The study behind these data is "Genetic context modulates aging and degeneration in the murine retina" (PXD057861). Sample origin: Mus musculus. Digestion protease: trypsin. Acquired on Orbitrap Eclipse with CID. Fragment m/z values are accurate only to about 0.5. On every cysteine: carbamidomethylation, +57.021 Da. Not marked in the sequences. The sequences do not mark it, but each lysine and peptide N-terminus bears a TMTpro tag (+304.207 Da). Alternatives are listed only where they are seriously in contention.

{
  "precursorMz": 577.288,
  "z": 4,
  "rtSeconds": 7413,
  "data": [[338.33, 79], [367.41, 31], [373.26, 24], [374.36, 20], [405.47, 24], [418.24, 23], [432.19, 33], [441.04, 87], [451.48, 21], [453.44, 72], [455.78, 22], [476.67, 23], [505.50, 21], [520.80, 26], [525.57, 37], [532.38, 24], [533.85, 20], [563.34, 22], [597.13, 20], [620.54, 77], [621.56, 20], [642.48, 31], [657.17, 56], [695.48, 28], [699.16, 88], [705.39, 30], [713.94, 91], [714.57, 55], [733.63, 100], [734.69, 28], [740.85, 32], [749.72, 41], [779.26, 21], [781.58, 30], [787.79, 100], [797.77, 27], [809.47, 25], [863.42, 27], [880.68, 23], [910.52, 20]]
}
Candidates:
1. SLDLFNCEITNLEDYR (confident)
Molecular formula: C94[13C]7H157N23[15N]2O34S | Calculated monoisotopic mass: 2305.1221 Da | Share of listed intensity explained: 62% | Bond coverage: 12 of 15 | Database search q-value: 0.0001 | Taxon: Mus musculus | Measured neutral mass: 2305.123 Da
Peak assignments:
mz,ion
338.33,y2+
405.47,y6++
453.44,y3+
505.50,b2+
620.54,b3+
621.56,b3+ M+1
642.48,b8++
657.17,y10++
695.48,y5+
699.16,b9++
713.94,y11++
733.63,b4+
734.69,b4+ M+1
749.72,b10++
787.79,y12++
797.77,b11-H2O++
809.47,y6+
863.42,b12++
880.68,b5+
910.52,y7+